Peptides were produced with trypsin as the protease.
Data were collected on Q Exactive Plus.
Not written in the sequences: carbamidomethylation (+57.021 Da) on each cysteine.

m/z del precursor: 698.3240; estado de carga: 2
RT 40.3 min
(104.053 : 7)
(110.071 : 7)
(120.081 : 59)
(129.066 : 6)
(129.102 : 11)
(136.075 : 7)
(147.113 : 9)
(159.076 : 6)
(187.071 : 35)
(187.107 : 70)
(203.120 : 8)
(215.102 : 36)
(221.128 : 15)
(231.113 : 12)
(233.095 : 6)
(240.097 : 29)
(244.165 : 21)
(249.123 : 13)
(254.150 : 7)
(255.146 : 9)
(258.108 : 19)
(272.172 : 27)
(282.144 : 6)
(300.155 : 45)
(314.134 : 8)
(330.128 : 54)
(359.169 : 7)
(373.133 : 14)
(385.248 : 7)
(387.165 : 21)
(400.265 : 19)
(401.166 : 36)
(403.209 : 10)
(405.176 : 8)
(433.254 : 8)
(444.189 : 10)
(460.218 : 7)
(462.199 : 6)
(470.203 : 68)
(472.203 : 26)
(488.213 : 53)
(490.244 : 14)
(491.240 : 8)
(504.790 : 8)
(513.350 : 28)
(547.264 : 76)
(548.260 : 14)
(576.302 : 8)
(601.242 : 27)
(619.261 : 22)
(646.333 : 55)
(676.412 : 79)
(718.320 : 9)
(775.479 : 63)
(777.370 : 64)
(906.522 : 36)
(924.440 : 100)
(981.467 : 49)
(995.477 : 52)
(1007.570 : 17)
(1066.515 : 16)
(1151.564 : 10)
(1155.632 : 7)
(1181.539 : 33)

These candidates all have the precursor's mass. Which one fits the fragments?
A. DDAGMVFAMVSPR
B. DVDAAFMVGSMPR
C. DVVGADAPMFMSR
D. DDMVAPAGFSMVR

Best fit: B
b and y ions matched: 1 for A, 14 for B, 2 for C and 0 for D.

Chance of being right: 0.99
Annotated peaks: 104.05 = immonium M, 120.08 = immonium F, 159.08 = int. DA-CO, 187.07 = int. DA, 187.11 = a2+, 203.12 = int. MV-CO, 215.10 = b2+, 231.11 = int. MV, 255.15 = y2-NH3+, 258.11 = int. DAA, 272.17 = y2+, 330.13 = b3+, 401.17 = b4+, 403.21 = y3+, 405.18 = int. DAAF, 472.20 = b5+, 490.24 = y4+, 547.26 = y5+, 646.33 = y6+, 777.37 = y7+, 924.44 = y8+, 995.48 = y9+, 1066.52 = y10+, 1181.54 = y11+